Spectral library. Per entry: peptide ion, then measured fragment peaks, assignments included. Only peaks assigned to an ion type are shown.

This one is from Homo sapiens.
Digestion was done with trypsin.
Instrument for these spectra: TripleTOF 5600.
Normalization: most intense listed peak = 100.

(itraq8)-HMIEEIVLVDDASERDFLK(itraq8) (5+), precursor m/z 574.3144
104.053 = 28 (Imm-M) / 110.073 = 62 (Imm-H) / 221.639 = 20 (b1^2) / 305.211 = 38 (whole tag) / 442.273 = 32 (b1)
451.319 = 100 (y1) / 472.746 = 45 (b5^2) / 686.388 = 12 (b3) / 790.915 = 8 (b11-18^2) / 799.916 = 16 (b11^2)
815.442 = 34 (b4) / 982.588 = 8 (y5) / 1057.560 = 24 (b6) / 1499.783 = 9 (y10)
ID confidence: confident

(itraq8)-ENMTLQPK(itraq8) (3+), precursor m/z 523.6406
101.072 = 7 (Imm-Q) / 274.691 = 13 (y2^2) / 305.211 = 35 (whole tag) / 434.255 = 48 (b1) / 451.318 = 88 (y1)
548.299 = 53 (b2) / 548.369 = 100 (y2) / 651.336 = 11 (a3) / 659.403 = 11 (y3-17) / 679.342 = 37 (b3)
762.371 = 36 (b4-18) / 780.383 = 22 (b4)
ID confidence: fairly confident

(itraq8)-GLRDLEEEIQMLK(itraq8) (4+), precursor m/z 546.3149
451.315 = 100 (y1) / 559.321 = 21 (b7^2) / 564.403 = 43 (y2) / 614.822 = 10 (b8-18^2) / 695.447 = 10 (y3)
729.432 = 7 (b4-17) / 744.413 = 24 (b10^2) / 988.560 = 12 (b6) / 1117.616 = 7 (b7) / 1246.661 = 10 (b8)
1359.723 = 14 (b9)
ID confidence: confident

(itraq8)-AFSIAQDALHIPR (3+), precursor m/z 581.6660
110.072 = 70 (Imm-H) / 175.120 = 69 (y1) / 255.145 = 14 (y2-17) / 272.172 = 90 (y2) / 305.212 = 33 (whole tag)
315.129 = 12 (int AQD) / 376.249 = 100 (b1) / 385.256 = 26 (y3) / 437.215 = 19 (int DALH) / 466.751 = 14 (y8-17^2)
523.312 = 45 (b2) / 592.338 = 55 (b3-18) / 610.343 = 76 (b3) / 635.388 = 31 (y5) / 705.425 = 21 (b4-18)
706.427 = 26 (y6) / 794.485 = 21 (b5) / 804.448 = 7 (y7-17) / 821.461 = 51 (y7) / 932.484 = 24 (y8-17)
949.533 = 12 (y8) / 1020.539 = 7 (y9)
ID confidence: confident

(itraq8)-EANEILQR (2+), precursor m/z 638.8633
112.086 = 1 (Imm-R-17) / 175.118 = 7 (y1) / 286.148 = 4 (y2-17) / 303.180 = 2 (y2) / 305.212 = 2 (whole tag)
399.242 = 2 (y3-17) / 416.254 = 1 (y3) / 434.251 = 9 (b1) / 529.346 = 3 (y4) / 619.332 = 3 (b3)
720.377 = 2 (a4) / 748.374 = 9 (b4) / 772.446 = 2 (y6) / 843.465 = 13 (y7) / 861.458 = 5 (b5)
1102.619 = 2 (b7) / 1276.712 = 100 (parent)
ID confidence: confident